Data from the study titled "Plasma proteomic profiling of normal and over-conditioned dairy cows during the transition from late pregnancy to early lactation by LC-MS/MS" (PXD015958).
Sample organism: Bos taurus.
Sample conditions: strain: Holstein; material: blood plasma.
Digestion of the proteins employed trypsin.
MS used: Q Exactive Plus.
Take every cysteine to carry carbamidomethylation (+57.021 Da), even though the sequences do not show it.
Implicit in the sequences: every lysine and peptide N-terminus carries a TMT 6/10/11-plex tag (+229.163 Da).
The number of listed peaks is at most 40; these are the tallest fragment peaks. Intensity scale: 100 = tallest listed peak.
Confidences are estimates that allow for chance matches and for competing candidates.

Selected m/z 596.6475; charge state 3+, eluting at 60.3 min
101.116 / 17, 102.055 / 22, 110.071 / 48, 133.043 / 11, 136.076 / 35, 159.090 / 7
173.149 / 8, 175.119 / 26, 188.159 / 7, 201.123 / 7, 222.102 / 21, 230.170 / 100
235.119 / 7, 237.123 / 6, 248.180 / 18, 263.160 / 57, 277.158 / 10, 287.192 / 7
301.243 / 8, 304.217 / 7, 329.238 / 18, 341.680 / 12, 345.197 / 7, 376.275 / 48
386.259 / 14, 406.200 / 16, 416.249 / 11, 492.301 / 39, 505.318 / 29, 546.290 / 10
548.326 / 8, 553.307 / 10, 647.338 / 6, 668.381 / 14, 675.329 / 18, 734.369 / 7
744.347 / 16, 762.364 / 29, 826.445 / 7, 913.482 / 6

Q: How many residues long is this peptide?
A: The peptide has 12 residues.

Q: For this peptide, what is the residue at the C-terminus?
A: Lysine, i.e. K.

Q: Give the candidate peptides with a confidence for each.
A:
  GVCESISGTYEK, probability 99%

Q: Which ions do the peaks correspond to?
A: immonium E at 102.06; immonium C(cam) at 133.04; immonium Y at 136.08; intact tag at 230.17; b1 at 287.19; y1 at 376.28; b2 at 386.26; y2 at 505.32; b3 at 546.29; a4 at 647.34; y3 at 668.38; b4 at 675.33; a5 at 734.37; b5-H2O at 744.35; b5 at 762.36; y5 at 826.45; y6 at 913.48

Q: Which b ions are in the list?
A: b1, b2, b3, b4 and b5.

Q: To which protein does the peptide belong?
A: Protein AMBP (AMBP, P00978), residues 89 to 100; number of other genes with the same peptide: 1.

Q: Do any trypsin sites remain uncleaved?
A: Count: 0.

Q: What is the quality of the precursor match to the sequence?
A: By calculation the m/z is 596.6465, which means an error of +1.7 ppm.